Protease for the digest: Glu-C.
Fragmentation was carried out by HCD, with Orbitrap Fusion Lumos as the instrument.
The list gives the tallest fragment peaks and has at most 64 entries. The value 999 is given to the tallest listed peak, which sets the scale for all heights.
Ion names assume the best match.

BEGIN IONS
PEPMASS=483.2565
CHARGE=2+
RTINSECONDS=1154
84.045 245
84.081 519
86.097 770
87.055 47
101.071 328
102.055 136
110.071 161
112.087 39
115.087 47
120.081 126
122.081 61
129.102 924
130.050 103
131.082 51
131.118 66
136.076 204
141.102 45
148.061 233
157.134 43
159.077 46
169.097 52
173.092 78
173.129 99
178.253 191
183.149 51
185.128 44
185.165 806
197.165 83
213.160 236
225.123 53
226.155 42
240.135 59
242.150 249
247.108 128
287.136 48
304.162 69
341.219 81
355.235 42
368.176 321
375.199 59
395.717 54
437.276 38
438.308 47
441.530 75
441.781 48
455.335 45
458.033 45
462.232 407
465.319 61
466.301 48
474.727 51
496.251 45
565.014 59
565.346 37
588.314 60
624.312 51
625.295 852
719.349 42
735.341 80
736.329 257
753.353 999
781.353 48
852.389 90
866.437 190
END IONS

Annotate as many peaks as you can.
148.061: y1 +E, 304.162: y2 +R, 375.199: y3 +A, 462.232: y4 +S, 625.295: y5 +Y, 753.353: y6 +Q, 866.437: y7 +L, 213.160: b2 +VL, 341.219: b3 +Q, 130.050: y1-H2O, 287.136: y2-NH3, 735.341: y6-H2O, 736.329: y6-NH3, 368.176: y6-H2O++, 185.165: a2, 131.082: int(SA-CO), 159.077: int(SA), 242.150: int(LQ), 84.045: imm. E-H2O, 86.097: imm. L/I, 101.071: imm. Q, 102.055: imm. E, 112.087: imm. R-NH3, 136.076: imm. Y

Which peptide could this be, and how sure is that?
1. VLQYSARE, probability 0.99

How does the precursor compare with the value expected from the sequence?
Theoretical m/z 483.2562; mass error +0.7 ppm.

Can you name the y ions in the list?
y1, y2, y3, y4, y5, y6 and y7.

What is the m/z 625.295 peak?
What appears at m/z 625.295 is y5, namely the last 5 residues (YSARE), charge 1+.